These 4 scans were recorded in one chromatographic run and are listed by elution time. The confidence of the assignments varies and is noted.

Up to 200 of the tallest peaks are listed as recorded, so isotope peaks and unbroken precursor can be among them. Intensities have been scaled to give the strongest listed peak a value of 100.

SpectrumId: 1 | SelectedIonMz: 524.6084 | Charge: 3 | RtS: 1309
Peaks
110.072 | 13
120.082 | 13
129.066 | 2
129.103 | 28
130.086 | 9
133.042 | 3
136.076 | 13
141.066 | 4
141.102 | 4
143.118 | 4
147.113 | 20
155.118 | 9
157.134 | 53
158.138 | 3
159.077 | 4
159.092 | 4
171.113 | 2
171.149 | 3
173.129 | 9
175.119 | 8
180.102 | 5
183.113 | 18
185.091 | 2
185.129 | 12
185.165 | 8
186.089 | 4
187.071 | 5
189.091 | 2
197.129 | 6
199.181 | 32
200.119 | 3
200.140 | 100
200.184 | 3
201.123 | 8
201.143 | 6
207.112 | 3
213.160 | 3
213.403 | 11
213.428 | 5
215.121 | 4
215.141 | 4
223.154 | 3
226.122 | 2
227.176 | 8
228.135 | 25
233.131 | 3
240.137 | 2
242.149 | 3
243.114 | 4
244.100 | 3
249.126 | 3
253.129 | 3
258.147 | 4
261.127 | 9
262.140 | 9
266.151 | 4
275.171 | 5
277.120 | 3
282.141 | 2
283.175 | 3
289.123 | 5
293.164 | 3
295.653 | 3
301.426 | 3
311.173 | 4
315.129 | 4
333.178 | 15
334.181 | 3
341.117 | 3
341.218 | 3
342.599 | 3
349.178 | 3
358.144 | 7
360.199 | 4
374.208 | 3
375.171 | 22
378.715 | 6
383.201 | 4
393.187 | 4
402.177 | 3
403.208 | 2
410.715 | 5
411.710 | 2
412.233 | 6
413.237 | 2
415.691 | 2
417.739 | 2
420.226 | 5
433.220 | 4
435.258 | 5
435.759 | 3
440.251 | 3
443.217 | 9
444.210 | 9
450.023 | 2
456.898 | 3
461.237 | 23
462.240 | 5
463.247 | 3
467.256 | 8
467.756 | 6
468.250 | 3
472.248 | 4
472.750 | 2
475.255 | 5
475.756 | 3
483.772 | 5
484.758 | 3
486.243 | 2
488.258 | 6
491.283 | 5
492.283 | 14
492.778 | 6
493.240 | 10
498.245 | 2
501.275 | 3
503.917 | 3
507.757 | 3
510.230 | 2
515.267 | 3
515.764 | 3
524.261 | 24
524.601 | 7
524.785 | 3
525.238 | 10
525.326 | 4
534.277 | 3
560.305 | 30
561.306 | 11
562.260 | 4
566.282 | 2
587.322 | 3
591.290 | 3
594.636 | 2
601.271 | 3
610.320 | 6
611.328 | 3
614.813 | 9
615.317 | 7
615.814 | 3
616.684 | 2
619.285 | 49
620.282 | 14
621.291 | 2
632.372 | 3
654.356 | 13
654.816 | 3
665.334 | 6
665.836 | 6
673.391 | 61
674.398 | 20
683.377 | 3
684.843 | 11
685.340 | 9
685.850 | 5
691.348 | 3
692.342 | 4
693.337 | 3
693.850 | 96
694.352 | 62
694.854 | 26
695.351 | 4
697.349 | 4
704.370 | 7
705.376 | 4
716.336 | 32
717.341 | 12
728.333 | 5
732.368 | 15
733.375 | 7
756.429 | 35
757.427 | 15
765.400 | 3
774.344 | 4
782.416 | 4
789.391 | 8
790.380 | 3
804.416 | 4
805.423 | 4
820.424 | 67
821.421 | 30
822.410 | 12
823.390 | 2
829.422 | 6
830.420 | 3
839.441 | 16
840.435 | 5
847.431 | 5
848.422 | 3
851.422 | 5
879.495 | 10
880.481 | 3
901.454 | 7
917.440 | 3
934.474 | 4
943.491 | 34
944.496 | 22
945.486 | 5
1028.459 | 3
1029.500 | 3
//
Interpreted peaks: 147.11 y1 +K, 275.17 y2 +Q, 412.23 y3 +H, 654.36 y5 +EL, 782.42 y6 +Q, 839.44 y7 +G, 420.23 y7^2, 433.22 b3 +RFE, 562.26 b4 +E, 619.29 b5 +G, 732.37 b6 +I, 789.39 b7 +G, 917.44 b8 +Q, 129.10 y1-H2O, 130.09 y1-NH3, 258.15 y2-NH3, 765.40 y6-NH3, 383.20 y6-NH3^2, 822.41 y7-NH3, 411.71 y7-NH3^2, 468.25 y8-NH3^2, 601.27 b5-H2O, 591.29 a5, 704.37 a6, 110.07 imm(H), 120.08 imm(F), 413.24 y3 iso1, 705.38 a6 iso1, 733.38 b6 iso1
Best match: RFEEGIGQELHQK as its M+1 isotope 0.90
Cleavages seen: 9 of 12 | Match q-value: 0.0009 | From protein: Peroxisomal carnitine O-octanoyltransferase (crot, A0AB32T829)

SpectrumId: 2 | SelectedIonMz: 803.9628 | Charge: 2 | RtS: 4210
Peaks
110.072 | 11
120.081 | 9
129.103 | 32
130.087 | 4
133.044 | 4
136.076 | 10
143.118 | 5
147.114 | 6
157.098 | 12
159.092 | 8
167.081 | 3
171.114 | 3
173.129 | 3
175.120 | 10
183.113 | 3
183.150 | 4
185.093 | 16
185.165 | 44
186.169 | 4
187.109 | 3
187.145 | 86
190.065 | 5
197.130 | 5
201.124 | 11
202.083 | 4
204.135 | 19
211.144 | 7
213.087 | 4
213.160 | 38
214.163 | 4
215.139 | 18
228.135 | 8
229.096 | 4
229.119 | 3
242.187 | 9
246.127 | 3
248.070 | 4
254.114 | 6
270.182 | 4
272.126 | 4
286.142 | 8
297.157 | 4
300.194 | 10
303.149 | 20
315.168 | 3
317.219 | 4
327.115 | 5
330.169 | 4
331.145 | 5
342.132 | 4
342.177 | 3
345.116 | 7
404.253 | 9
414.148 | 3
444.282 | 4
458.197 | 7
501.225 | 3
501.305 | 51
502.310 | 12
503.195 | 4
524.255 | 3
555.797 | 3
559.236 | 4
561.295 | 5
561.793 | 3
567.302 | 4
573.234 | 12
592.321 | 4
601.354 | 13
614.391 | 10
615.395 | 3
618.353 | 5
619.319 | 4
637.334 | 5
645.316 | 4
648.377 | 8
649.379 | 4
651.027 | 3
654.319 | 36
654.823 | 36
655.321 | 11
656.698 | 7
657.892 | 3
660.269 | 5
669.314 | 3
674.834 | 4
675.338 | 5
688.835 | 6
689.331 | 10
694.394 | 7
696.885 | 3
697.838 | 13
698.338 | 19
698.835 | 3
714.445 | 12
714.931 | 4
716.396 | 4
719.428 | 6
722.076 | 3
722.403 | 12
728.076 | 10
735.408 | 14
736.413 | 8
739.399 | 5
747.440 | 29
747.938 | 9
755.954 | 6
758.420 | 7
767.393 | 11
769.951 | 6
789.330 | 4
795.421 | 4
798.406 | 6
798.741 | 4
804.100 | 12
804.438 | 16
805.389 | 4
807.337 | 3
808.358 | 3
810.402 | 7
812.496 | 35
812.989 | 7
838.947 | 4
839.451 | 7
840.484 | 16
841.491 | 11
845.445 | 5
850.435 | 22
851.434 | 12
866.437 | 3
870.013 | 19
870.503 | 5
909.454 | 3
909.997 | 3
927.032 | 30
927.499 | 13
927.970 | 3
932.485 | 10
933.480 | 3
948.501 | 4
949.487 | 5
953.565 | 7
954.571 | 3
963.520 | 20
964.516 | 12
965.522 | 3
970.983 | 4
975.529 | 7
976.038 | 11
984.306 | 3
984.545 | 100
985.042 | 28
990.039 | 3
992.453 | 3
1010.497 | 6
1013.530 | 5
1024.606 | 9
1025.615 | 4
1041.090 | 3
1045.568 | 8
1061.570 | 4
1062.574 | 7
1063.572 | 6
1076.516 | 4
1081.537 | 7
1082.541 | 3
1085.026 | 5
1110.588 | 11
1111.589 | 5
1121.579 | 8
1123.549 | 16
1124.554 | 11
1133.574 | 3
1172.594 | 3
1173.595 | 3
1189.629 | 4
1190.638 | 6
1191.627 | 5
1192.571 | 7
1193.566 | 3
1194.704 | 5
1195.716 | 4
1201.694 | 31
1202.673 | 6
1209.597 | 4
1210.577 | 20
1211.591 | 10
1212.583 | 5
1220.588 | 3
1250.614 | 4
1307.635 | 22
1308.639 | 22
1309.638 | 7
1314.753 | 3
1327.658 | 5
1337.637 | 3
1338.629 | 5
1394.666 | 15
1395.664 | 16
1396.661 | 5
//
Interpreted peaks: 147.11 y1 +K, 204.14 y2 +G, 404.25 y4 +LS, 614.39 y6 +PL, 840.48 y8 +PE, 953.57 y9 +L, 1024.61 y10 +A, 1194.70 y12 +GL, 228.14 b2 +IN, 342.18 b3 +N, 129.10 y1-H2O, 130.09 y1-NH3, 187.11 y2-NH3, 637.33 b7-NH3, 975.53 b10-H2O, 615.40 y6 iso1, 841.49 y8 iso1, 954.57 y9 iso1, 1025.62 y10 iso1, 1195.72 y12 iso1
Best match: INNAGLALPEPLLSGK 0.80; else INNAGLALPELPLSGK 0.05

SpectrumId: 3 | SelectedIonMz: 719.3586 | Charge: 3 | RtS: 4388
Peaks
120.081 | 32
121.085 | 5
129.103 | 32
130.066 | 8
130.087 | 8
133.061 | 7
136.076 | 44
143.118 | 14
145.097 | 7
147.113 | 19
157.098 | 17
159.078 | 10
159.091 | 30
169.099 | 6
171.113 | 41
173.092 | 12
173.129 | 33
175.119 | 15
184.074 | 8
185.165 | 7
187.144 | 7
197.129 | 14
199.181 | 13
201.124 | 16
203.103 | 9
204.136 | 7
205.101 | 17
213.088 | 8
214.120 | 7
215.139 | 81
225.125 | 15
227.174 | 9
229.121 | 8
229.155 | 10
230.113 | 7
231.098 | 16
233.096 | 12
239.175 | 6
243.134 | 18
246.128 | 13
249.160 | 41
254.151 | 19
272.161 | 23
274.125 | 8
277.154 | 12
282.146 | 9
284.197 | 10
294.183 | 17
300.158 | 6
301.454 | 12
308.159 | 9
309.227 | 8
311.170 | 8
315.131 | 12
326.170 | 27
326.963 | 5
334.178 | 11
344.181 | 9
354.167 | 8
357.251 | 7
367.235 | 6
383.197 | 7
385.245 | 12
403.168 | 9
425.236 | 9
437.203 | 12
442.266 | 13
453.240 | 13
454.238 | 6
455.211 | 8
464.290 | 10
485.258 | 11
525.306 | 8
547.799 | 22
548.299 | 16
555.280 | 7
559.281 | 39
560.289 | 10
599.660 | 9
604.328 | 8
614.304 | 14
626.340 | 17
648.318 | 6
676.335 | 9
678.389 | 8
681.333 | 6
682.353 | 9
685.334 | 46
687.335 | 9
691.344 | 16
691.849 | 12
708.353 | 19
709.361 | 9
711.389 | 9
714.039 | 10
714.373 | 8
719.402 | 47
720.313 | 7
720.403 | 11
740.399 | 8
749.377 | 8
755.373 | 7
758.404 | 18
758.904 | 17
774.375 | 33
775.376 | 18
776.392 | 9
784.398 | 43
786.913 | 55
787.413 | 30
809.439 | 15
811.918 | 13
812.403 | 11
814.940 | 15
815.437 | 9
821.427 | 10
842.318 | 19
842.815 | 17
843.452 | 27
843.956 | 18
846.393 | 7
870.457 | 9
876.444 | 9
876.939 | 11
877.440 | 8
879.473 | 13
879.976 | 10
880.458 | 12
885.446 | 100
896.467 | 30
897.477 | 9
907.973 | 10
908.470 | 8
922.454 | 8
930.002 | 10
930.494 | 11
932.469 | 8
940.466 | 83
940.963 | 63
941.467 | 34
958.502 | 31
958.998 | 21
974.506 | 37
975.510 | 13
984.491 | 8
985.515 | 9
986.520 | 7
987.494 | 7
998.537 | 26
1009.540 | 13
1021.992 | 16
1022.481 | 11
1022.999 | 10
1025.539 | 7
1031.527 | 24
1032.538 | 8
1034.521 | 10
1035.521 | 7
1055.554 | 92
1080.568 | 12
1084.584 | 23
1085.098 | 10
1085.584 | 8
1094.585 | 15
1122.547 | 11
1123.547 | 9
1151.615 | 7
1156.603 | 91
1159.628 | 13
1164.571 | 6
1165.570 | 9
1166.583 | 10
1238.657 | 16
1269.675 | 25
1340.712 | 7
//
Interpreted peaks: 175.12 y1 +R, 559.28 y5, 687.34 y6 +Q, 344.18 y6^2, 774.38 y7 +S, 1034.52 y9 +FI, 691.34 y12^2 +PLD(na), 755.37 y13^2 +Q, 811.92 y14^2 +L, 876.44 y15^2 +E, 940.47 y17^2 +GA, 1021.99 y18^2 +Y, 277.15 b2 +LY, 334.18 b3 +G, 1122.55 b10, 249.16 a2, 120.08 imm(F), 136.08 imm(Y), 121.09 imm(F) iso1, 560.29 y5 iso1, 691.85 y12^2 iso1, 775.38 y7 iso1, 876.94 y15^2 iso1, 877.44 y15^2 iso2, 940.96 y17^2 iso1, 941.47 y17^2 iso2, 1035.52 y9 iso1, 1123.55 b10 iso1
Best match: LYGAELQPLDFISQPEASR, carrying a sodium ion in place of a proton (+21.982 Da) at an undetermined site 0.90
From protein: Serpin B6 (serpinb1l3, Q7T309)

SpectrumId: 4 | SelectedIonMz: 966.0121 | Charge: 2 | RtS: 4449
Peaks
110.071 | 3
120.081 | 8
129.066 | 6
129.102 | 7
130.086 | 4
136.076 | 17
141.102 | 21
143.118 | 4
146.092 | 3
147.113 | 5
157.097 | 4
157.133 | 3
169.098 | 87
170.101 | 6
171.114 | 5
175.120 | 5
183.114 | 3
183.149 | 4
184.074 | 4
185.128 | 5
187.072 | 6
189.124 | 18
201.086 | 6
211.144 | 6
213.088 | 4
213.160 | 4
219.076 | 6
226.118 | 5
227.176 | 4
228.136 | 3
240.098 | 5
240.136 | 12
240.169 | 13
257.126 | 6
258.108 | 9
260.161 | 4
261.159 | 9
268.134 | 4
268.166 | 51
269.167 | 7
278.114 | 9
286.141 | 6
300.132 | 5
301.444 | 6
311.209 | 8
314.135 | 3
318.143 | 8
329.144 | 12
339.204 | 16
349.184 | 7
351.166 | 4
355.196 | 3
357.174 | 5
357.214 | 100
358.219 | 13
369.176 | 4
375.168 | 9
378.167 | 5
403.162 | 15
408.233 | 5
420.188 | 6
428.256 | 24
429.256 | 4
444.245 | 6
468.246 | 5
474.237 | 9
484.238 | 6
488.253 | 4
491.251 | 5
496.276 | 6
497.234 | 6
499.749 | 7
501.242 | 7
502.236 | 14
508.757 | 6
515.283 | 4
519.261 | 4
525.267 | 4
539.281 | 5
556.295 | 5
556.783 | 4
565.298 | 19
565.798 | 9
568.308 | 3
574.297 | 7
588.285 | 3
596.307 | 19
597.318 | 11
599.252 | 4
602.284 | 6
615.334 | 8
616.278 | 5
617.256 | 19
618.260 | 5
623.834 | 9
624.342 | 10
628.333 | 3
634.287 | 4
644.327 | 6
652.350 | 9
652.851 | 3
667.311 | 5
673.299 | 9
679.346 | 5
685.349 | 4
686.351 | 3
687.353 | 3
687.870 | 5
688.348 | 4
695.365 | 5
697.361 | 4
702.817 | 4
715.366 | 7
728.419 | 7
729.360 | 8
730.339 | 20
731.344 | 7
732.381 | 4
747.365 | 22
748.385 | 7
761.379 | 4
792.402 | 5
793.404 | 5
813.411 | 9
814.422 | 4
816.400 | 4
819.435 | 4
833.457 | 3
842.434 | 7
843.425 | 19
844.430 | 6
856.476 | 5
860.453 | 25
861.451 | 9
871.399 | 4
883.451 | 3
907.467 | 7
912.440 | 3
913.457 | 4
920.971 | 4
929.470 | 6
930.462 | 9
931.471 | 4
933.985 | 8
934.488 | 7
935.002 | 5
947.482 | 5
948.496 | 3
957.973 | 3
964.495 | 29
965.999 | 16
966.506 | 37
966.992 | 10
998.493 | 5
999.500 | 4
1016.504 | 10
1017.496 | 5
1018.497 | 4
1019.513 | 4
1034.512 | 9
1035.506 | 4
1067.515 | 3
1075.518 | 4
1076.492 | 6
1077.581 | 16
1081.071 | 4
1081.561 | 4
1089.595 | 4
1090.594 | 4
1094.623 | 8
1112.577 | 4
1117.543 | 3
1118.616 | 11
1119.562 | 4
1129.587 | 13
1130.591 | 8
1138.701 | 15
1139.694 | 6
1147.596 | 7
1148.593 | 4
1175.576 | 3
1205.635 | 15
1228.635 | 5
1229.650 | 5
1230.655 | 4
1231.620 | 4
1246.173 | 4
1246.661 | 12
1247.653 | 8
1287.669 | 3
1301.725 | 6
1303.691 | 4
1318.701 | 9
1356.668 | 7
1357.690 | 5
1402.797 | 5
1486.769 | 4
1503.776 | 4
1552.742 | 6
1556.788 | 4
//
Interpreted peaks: 189.12 y2 +VA, 260.16 y3 +A, 357.21 y4 +P, 428.26 y5 +A, 628.33 y7 +AE, 685.35 y8 +G, 257.13 b2 +QQ, 420.19 b3 +Y, 519.26 b4 +V, 634.29 b5 +D, 747.37 b6 +L, 860.45 b7 +I, 947.48 b8 +S, 1034.51 b9 +S, 1147.60 b10 +L, 1246.66 b11 +V, 1303.69 b12 +G, 1503.78 b14 +AE, 171.11 y2-H2O, 339.20 y4-H2O, 539.28 y6-H2O, 240.10 b2-NH3, 403.16 b3-NH3, 501.24 b4-H2O, 502.24 b4-NH3, 616.28 b5-H2O, 617.26 b5-NH3, 729.36 b6-H2O, 730.34 b6-NH3, 842.43 b7-H2O, 843.43 b7-NH3, 929.47 b8-H2O, 930.46 b8-NH3, 1016.50 b9-H2O, 1129.59 b10-H2O, 1228.64 b11-H2O, 1357.69 b13-NH3, 1486.77 b14-NH3, 1556.79 b15-H2O, 228.14 internal VGA, 240.14 internal APA, 258.11 internal GAE, 268.17 internal PAV, 329.14 internal GAEA, 369.18 internal AEAP, 378.17 internal YVD, 491.25 internal YVDL, 136.08 imm(Y), 269.17 internal PAV iso1, 358.22 y4 iso1, 429.26 y5 iso1, 618.26 b5-NH3 iso1, 731.34 b6-NH3 iso1, 844.43 b7-NH3 iso1, 861.45 b7 iso1, 931.47 b8-NH3 iso1, 1035.51 b9 iso1, 1130.59 b10-H2O iso1, 1148.59 b10 iso1
Best match: QQYVDLISSLVGAEAPAVA 0.99
Cleavages seen: 15 of 18 | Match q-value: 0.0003 | From protein: Enoyl-CoA delta isomerase 2 (eci2, A0A8M1N0S4)

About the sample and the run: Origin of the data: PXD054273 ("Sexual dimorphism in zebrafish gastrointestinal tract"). Source species: Danio rerio. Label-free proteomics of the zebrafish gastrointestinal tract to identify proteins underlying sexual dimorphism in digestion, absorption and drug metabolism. Experimental condition: material: gastrointestinal tract. The protein sample was treated with trypsin for digestion. Peptides were fragmented with HCD and the spectra were recorded on Q Exactive HF.